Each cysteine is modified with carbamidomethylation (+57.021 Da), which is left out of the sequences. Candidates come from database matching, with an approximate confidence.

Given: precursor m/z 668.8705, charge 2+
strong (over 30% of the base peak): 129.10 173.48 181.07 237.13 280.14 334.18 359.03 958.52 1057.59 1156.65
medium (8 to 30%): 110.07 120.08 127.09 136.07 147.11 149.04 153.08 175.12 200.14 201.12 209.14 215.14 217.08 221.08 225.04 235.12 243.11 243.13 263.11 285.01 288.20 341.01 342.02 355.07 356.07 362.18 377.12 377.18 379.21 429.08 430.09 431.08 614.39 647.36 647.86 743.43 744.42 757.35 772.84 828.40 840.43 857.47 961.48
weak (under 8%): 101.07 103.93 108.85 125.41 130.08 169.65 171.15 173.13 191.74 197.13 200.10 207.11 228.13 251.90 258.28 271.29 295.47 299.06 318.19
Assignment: [Carbamyl]-HVVTNEVIVQR (85%)
Mods: carbamylation on the N-terminus
Elemental formula: C57H97N19O18
Mass error: +0.4 ppm
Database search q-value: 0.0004
Source protein: Gelsolin (H4Q32_019540, A0ABQ8LNI7)
Protein positions: 139-149
Taxon: Labeo rohita
Order taken from the database: V7-Q10
Labelled peaks:
Imm-Q: 101.07
Imm-H: 110.07
a1+: 153.08
y1+: 175.12
b1+: 181.07
b2+: 280.14
b3+: 379.21
y5+: 614.39
y6+: 743.43
y7+: 857.47
y8+: 958.52
y9+: 1057.59
y10+: 1156.65

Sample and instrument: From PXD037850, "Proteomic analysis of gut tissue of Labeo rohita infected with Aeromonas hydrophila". Organism: Labeo rohita. enzyme=trypsin. Acquisition: HCD on Orbitrap Fusion.